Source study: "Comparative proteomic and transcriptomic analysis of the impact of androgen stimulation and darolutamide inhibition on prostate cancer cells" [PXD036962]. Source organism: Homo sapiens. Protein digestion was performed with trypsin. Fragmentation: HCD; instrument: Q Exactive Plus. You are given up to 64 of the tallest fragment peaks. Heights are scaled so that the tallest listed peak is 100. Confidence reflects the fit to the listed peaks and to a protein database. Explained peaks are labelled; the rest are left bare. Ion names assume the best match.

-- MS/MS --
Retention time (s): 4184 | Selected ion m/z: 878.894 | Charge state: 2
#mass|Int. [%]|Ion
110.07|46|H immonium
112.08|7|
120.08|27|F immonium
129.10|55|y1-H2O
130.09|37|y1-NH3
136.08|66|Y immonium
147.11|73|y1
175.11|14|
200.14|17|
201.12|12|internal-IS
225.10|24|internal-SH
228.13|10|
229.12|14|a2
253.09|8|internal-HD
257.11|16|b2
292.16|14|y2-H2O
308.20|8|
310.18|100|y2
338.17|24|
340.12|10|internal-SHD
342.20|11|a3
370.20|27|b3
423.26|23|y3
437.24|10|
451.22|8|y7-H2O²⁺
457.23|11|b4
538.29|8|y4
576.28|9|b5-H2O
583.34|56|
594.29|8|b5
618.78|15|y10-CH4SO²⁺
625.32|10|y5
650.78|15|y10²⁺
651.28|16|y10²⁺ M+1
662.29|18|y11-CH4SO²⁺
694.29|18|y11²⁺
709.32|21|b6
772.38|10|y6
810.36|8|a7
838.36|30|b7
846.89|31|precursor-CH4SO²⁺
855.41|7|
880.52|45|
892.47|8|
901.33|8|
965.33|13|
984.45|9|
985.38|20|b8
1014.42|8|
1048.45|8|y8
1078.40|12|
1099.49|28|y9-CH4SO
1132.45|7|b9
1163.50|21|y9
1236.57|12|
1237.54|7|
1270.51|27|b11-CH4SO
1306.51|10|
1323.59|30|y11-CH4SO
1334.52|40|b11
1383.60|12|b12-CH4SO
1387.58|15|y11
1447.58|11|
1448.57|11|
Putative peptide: (+27.99)-DLISHDEM(+15.99)FSDIYK - good, 85%
Elemental formula: C77H113N17O28S | Intensity explained: 77% | Bonds covered: 12 of 13 | Protein's organism: Homo sapiens | Precursor neutral mass: 1755.773 Da